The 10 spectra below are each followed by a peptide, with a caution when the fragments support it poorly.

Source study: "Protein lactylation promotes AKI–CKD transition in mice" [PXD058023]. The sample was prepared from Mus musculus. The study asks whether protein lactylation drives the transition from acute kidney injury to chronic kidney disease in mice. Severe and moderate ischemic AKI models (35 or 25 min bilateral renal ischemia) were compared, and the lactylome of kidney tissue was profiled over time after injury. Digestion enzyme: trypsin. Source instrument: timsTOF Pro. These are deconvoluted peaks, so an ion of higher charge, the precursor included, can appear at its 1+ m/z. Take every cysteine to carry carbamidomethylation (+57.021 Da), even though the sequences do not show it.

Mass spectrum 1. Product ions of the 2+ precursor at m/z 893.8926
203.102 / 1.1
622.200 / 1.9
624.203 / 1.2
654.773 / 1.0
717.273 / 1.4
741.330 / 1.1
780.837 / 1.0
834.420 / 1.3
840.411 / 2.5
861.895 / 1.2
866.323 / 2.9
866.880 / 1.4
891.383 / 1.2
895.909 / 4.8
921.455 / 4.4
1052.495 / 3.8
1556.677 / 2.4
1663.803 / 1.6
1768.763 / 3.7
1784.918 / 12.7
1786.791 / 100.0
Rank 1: TEM(ox)EDLMSSK(hib)DDVGK (35%); else TEM(ox)EDLMSSKDDVGK(hib) (5%)
Measured neutral mass: 1785.771 Da
Labelled peaks for the first candidate: 203.10: a2 | 622.20: b5 | 717.27: b6-H2O | 834.42: y7 | 861.90: precursor-CH4SO^2+ | 866.32: b7 | 921.46: y8 | 1052.50: y9 | 1556.68: y13

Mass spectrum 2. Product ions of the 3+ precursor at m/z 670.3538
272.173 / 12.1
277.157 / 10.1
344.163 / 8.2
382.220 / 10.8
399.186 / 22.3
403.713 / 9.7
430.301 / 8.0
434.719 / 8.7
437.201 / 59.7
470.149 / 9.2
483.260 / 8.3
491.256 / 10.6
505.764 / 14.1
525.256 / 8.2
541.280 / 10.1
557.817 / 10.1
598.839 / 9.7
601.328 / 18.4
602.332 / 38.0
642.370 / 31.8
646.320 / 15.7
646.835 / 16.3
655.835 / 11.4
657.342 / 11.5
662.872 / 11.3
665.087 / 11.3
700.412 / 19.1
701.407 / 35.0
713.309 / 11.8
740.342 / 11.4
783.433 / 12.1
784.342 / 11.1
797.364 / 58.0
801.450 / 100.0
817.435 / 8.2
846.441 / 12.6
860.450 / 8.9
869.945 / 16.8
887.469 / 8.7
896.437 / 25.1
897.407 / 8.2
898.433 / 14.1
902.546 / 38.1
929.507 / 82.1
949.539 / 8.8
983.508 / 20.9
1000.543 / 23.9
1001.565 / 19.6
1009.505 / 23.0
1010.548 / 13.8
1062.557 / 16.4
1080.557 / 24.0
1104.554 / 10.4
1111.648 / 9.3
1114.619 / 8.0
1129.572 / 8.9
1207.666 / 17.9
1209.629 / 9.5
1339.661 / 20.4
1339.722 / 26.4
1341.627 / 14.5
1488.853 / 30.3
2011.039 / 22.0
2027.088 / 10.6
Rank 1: SLHDALCVLAQTVK(hib)DPR (90%)
Elemental formula: C86H145N25O28S | Bond coverage: 8 of 16 | Protein match: T-complex protein 1 subunit beta (Cct2, P80314) | Location: 389-405 | Protein's organism: Mus musculus | Measured neutral mass: 2008.040 Da | Stretches of unproven order: S1-C7, K14-D15, P16-R17
Labelled peaks: 272.17: y2 | 399.19: b7^2+ | 601.33: y4 | 646.32: b12-H2O^2+ | 700.41: y5 | 783.43: y6-H2O | 797.36: b7 | 801.45: y6 | 860.45: b15-H2O^2+ | 896.44: b8 | 929.51: y7 | 983.51: y8-NH3 | 1000.54: y8 | 1009.51: b9 | 1062.56: b10-H2O | 1080.56: b10

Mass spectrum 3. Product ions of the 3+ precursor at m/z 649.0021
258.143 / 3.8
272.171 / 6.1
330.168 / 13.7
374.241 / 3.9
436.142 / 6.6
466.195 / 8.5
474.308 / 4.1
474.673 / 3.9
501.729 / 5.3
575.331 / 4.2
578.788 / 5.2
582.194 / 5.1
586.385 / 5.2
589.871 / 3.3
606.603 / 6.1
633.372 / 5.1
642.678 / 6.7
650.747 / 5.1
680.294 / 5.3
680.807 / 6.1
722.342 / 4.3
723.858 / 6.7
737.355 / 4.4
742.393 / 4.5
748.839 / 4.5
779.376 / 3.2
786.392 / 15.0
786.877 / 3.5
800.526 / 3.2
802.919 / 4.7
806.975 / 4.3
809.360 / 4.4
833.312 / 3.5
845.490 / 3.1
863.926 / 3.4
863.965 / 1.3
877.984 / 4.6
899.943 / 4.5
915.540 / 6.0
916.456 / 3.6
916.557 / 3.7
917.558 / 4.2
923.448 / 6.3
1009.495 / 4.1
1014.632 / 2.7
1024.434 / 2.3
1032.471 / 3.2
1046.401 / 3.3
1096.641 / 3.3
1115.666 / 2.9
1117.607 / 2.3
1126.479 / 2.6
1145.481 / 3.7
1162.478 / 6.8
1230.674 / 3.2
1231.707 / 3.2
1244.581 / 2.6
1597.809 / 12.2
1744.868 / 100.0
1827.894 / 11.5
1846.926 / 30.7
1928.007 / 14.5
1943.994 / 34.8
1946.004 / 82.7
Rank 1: VTFDDHDTVDK(hib)IVVQK (90%)
Elemental formula: C86H137N21O30 | Bond coverage: 11 of 15 | Measured neutral mass: 1943.984 Da | Stretches of unproven order: D4-H6, I12-V13, V14-Q15
Labelled peaks: 258.14: y2-NH3 | 374.24: y3 | 466.20: b8^2+ | 586.39: y5 | 680.29: b11^2+ | 786.39: b13^2+ | 800.53: y6 | 863.93: y14-H2O^2+ | 899.94: b15^2+ | 915.54: y7 | 923.45: y15^2+ | 1014.63: y8 | 1115.67: y9 | 1145.48: b10 | 1230.67: y10 | 1597.81: y13 | 1744.87: y14 | 1827.89: y15-H2O

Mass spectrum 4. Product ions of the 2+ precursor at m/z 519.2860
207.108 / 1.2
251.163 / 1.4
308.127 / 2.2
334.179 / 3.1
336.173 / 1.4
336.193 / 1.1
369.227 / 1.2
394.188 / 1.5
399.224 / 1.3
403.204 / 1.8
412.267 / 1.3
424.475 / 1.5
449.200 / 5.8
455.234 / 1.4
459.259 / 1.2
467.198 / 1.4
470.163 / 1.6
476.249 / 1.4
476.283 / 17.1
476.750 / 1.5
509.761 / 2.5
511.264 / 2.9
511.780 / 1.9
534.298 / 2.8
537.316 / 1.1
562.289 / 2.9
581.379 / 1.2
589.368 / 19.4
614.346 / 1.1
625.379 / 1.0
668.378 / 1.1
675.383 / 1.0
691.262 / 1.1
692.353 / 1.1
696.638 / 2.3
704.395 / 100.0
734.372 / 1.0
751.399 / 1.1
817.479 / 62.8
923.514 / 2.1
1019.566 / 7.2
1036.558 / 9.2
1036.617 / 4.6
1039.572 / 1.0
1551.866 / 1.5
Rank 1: GYIDLSK(hib)R (90%)
Elemental formula: C46H76N12O15 | Bond coverage: 4 of 7 | Protein match: Eukaryotic translation initiation factor 2 subunit 1 (Eif2s1, Q6ZWX6) | Location: 81-88 | Protein's organism: Mus musculus | Measured neutral mass: 1036.557 Da | Stretches of unproven order: G1-Y2, S6-R8
Labelled peaks: 334.18: b3 | 449.20: b4 | 459.26: y3-NH3 | 476.28: y3 | 562.29: b5 | 589.37: y4 | 704.40: y5 | 817.48: y6

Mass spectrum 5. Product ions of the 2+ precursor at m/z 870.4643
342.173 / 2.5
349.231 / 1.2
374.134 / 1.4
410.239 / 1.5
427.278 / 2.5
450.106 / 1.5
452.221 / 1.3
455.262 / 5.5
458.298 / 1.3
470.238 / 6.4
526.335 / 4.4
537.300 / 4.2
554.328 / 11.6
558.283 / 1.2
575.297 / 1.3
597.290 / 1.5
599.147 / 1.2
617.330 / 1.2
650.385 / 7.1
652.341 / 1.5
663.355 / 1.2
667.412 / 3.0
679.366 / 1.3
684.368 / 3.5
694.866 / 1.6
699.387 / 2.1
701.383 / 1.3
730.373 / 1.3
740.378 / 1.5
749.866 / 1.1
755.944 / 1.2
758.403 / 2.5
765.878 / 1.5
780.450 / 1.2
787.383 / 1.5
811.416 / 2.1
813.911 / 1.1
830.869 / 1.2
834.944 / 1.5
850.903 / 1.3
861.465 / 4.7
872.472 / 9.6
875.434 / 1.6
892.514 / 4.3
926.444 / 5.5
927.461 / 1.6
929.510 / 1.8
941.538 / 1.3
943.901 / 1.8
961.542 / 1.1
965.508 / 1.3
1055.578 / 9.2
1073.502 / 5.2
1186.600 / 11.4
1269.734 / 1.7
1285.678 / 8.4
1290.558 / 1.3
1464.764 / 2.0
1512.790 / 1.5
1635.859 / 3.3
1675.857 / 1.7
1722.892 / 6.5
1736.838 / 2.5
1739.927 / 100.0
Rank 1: LNNLVLFDK(hib)ATYDK (85%)
Elemental formula: C80H126N18O25 | Bond coverage: 9 of 13 | Protein match: Small ribosomal subunit protein eS25 (Rps25, P62852) | Location: 44-57 | Protein's organism: Mus musculus | Measured neutral mass: 1738.914 Da | Stretches of unproven order: A10-K14
Labelled peaks: 342.17: b3 | 455.26: b4 | 526.34: a5 | 537.30: b5-NH3 | 554.33: b5 | 597.29: y5 | 650.39: b6-NH3 | 667.41: b6 | 811.42: y6 | 813.91: y13^2+ | 861.47: precursor-H2O^2+ | 926.44: y7 | 929.51: b8 | 1073.50: y8 | 1186.60: y9 | 1285.68: y10 | 1512.79: y12 | 1739.93: precursor

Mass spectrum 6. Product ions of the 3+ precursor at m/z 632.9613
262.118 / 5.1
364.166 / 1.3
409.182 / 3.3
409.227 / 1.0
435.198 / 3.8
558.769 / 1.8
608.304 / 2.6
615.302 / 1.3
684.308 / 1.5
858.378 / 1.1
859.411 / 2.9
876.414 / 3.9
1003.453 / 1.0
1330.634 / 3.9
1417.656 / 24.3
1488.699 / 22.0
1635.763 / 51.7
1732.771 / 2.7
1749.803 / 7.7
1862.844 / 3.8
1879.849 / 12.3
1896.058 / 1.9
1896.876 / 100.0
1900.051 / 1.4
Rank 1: FNFASDVIDHW(diox)ASVEK (80%)
Measured neutral mass: 1895.862 Da
Labelled peaks: 262.12: b2 | 409.18: b3 | 558.77: y9^2+ | 608.30: y10^2+ | 876.41: b8-H2O | 1003.45: y8 | 1330.63: y11 | 1417.66: y12 | 1488.70: y13 | 1635.76: y14 | 1732.77: b15-H2O | 1749.80: y15 | 1896.88: precursor

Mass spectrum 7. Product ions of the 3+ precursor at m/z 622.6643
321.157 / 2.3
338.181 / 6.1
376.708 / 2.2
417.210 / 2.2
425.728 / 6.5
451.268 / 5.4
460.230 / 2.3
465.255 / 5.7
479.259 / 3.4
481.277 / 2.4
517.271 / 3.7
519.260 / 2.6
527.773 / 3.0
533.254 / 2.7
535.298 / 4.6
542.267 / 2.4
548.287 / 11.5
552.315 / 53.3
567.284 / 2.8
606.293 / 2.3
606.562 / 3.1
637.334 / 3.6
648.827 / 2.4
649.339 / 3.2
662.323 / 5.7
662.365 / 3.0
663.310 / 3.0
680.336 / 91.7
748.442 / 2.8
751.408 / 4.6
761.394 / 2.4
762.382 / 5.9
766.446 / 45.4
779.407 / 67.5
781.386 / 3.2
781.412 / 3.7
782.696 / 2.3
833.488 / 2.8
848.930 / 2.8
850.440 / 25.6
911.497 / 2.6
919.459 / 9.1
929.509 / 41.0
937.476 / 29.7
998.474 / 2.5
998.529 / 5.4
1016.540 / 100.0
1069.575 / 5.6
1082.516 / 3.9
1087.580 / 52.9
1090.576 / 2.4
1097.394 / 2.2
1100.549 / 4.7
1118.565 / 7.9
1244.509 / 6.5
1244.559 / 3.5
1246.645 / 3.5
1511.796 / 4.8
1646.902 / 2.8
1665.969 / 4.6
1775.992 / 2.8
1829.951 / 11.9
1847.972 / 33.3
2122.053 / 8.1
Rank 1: HLDLSNVASYK(hib)TIYR (90%)
Elemental formula: C84H132N22O26 | Bond coverage: 9 of 14 | Protein match: Protein kinase C and casein kinase substrate in neurons protein 2 (Pacsin2, Q9WVE8) | Location: 254-268 | Protein's organism: Mus musculus | Measured neutral mass: 1864.971 Da | Stretches of unproven order: H1-L4, S5-N6, Y14-R15
Labelled peaks: 321.16: y2-NH3 | 338.18: y2 | 417.21: b8-NH3^2+ | 425.73: b8^2+ | 451.27: y3 | 460.23: b9-H2O^2+ | 465.26: y6^2+ | 479.26: b4 | 535.30: y4-NH3 | 542.27: b10-NH3^2+ | 548.29: b5-H2O | 552.32: y4 | 648.83: b11-H2O^2+ | 662.32: b6-H2O | 663.31: b6-NH3 | 680.34: b6 | 748.44: y5-H2O | 751.41: a7 | 761.39: b7-H2O | 762.38: b7-NH3 | 766.45: y5 | 779.41: b7 | 850.44: b8 | 911.50: y6-H2O | 919.46: b9-H2O | 929.51: y6 | 937.48: b9 | 998.53: y7-H2O | 1016.54: y7 | 1069.58: y8-H2O | 1082.52: b10-H2O | 1087.58: y8 | 1100.55: b10 | 1511.80: b13-NH3

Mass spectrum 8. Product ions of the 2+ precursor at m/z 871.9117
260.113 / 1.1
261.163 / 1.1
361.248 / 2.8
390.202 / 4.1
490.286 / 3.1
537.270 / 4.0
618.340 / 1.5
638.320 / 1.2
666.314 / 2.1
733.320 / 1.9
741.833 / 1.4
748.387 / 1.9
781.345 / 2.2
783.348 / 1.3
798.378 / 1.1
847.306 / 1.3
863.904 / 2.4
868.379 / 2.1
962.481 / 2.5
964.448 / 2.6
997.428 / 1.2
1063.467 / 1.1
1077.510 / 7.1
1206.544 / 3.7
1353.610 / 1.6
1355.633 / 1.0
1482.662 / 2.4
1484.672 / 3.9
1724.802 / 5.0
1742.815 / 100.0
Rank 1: FIEFEDSQEQEK(hib)K (90%)
Elemental formula: C77H115N17O29 | Bond coverage: 10 of 12 | Protein match: C-Jun-amino-terminal kinase-interacting protein 4 (Spag9, Q58A65) | Location: 103-115 | Protein's organism: Mus musculus | Measured neutral mass: 1741.809 Da | Stretches of unproven order: Q8-E9, K12-K13
Labelled peaks: 261.16: b2 | 361.25: y2 | 390.20: b3 | 490.29: y3 | 537.27: b4 | 618.34: y4 | 638.32: a5 | 666.31: b5 | 733.32: y11-NH3^2+ | 741.83: y11^2+ | 781.35: b6 | 798.38: y12^2+ | 868.38: b7 | 962.48: y7 | 1077.51: y8 | 1206.54: y9 | 1353.61: y10 | 1482.66: y11 | 1742.82: precursor

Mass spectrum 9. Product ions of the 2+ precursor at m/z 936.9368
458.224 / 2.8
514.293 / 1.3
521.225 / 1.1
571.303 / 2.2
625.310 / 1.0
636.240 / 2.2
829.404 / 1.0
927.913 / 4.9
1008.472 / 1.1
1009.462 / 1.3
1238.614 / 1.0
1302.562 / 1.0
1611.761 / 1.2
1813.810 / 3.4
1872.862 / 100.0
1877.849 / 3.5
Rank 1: K(hib)GADIMYTGTLDCWR (40%)
Measured neutral mass: 1871.859 Da
Labelled peaks: 458.22: b4 | 521.23: y3 | 571.30: b5 | 927.91: precursor-H2O^2+ | 1008.47: y8 | 1302.56: y10 | 1872.86: precursor

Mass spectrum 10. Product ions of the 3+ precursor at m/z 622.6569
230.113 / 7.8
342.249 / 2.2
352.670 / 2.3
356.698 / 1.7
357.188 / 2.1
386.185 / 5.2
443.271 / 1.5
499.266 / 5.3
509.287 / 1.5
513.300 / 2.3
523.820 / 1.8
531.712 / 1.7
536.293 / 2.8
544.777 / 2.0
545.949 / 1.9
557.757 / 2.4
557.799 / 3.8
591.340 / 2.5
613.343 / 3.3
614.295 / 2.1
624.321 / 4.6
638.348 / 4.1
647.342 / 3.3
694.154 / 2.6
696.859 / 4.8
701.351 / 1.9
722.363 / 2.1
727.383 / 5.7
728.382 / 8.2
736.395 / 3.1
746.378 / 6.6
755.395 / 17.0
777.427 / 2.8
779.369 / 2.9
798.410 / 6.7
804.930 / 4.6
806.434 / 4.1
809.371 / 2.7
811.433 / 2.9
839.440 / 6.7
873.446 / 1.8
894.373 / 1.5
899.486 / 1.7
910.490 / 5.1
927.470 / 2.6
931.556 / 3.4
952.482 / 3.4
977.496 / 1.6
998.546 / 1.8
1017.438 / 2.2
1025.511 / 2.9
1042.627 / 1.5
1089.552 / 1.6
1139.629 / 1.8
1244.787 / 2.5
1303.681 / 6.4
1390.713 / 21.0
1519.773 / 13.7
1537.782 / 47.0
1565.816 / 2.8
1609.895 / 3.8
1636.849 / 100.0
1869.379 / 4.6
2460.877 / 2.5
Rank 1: HFTILDAPGHK(hib)SFVPN (90%)
Elemental formula: C87H128N22O24 | Bond coverage: 10 of 15 | Measured neutral mass: 1864.949 Da | Stretches of unproven order: H1-T3, L5-D6, P8-G9, P15-N16
Labelled peaks: 230.11: y2 | 386.19: b3 | 499.27: b4 | 727.38: b6 | 777.43: y6 | 798.41: b7 | 952.48: b9 | 1089.55: b10 | 1303.68: b11 | 1390.71: b12 | 1519.77: b13-H2O | 1537.78: b13 | 1636.85: b14